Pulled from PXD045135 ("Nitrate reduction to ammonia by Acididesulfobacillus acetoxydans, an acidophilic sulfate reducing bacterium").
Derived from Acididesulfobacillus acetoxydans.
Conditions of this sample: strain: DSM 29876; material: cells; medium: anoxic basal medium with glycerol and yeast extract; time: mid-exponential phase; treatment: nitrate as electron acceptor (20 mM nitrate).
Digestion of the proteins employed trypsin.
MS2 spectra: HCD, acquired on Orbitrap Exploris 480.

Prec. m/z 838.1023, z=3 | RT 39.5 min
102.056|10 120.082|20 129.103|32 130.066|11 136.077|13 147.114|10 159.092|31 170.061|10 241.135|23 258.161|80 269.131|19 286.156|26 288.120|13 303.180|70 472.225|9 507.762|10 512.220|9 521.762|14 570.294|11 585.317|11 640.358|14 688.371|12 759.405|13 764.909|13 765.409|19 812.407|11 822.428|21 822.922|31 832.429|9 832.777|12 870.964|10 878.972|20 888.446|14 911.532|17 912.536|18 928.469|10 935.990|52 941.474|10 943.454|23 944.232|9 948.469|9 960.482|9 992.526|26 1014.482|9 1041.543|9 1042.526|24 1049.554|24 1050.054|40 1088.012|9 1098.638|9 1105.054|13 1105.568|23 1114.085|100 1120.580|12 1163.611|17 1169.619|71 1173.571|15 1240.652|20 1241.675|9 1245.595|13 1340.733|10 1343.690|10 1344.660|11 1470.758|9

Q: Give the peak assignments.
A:
  303.180 y_2
  1098.638 y_9
  764.909 y_13^2
  822.428 y_14^2
  878.972 y_15^2
  935.990 y_16^2
  992.526 y_17^2
  1049.554 y_18^2
  1114.085 y_19^2
  1163.611 y_20^2
  286.156 b_2
  1105.568 b_19^2
  472.225 y_4-NH3
  1105.054 y_19-H2O^2
  512.220 b_4-NH3
  258.161 a_2
  832.429 parent-NH3^3
  102.056 imm. E
  159.092 imm. W
  765.409 y_13^2+i
  1050.054 y_18^2+i

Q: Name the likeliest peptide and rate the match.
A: WVENLNLDEVSDINRIIADQR
Certainty: near certain
Alternatives: -
Probable co-eluting peptide: GRDAAVMANGVMVAPALEAAEELAR (3+, m/z 838.10): y_6 688.371, y_7 759.405, y_8 888.446, y_11 1169.619